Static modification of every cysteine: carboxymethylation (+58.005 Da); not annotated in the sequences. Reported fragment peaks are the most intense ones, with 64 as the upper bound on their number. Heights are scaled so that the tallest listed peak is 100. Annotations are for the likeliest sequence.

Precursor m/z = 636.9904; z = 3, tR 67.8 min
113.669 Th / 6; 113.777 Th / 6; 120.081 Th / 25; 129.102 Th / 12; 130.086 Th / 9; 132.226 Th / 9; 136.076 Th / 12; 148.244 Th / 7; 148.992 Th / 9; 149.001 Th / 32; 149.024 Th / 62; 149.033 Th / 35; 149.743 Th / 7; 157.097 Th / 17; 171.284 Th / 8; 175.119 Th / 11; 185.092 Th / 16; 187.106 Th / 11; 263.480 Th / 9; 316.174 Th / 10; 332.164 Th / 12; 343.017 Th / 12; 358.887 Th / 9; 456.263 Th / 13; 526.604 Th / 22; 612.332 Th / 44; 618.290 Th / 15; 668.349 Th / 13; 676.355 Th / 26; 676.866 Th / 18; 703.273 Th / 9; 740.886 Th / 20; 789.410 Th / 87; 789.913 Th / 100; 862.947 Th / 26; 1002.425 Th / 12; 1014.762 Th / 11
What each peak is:
175.119	y(1) +R
456.263	y(4) +PPS
612.332	y(12)²⁺
676.355	y(13)²⁺ +Q
740.886	y(14)²⁺ +E
789.410	y(15)²⁺ +P
862.947	y(16)²⁺ +F
185.092	b(2) +SP
332.164	b(3) +F
157.097	a(2)
120.081	Imm-F
789.913	y(15)²⁺+i
Sequences that fit:
1. SPFPEQPAVSAGERPPSR	very likely
Modified residues: none
Monoisotopic mass: 1907.9490 Da
Error: +0.2 ppm
Explained intensity: 52%
Cleavages seen: 7 of 17
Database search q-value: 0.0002
Taxon: Homo sapiens
Residues whose order the peaks leave open: S1-P2, P7-R14, P15-S17

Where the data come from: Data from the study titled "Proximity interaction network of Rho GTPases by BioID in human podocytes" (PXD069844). The biological source of the sample is Homo sapiens. Sample details: material: immortalized podocytes, streptavidin pulldown; treatment: BioID bait Rac1; genotype: nucleotide-free mutant. Protein digestion was performed with trypsin. For these measurements the instrument was Orbitrap Fusion.